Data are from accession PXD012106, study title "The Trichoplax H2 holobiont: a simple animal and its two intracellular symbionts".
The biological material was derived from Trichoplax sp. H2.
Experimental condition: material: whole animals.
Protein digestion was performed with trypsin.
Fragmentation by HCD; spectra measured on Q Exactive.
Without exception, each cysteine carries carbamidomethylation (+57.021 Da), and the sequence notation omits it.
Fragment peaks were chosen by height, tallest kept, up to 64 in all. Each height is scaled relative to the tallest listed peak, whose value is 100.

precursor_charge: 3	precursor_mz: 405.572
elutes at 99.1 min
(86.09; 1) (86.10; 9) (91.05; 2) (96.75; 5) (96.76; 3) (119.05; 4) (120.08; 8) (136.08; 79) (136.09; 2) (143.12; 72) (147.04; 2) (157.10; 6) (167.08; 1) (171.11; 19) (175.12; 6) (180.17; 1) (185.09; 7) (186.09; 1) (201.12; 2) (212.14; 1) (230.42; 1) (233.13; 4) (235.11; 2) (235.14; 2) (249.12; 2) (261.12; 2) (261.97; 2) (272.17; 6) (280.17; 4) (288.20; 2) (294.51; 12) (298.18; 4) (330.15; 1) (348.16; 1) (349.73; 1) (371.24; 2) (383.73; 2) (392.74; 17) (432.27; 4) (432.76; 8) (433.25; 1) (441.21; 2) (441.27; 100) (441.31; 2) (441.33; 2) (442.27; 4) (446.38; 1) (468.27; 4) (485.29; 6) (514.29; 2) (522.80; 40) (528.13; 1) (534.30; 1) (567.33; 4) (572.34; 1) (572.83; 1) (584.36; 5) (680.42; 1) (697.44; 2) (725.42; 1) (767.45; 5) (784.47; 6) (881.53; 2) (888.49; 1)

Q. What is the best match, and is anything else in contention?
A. AVYPSIVGRPR
Estimated probability: 99%

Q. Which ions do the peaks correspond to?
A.
ion	m/z
y8++	441.27
Imm-Y	136.08
a2	143.12
y9++	522.80
b2	171.11
y7++	392.74
y8+++	294.51
Imm-L/I	86.10
PS internal	185.09
y7	784.47
y4	485.29
y1	175.12
y2	272.17
VG internal	157.10
y5	584.36
y7-NH3	767.45
y5-NH3	567.33
PSI internal	298.18
y8-H2O++	432.27
y4-NH3	468.27
PSI-H2O internal	280.17
YP-CO internal	233.13
YP internal	261.12
y9-NH3++	514.29
y6	697.44
SI internal	201.12
y7-H2O++	383.73
y8	881.53
YPS-H2O internal	330.15
y6-NH3	680.42
YPS internal	348.16
PS-H2O internal	167.08
y10++ isotope	572.83
y10++	572.34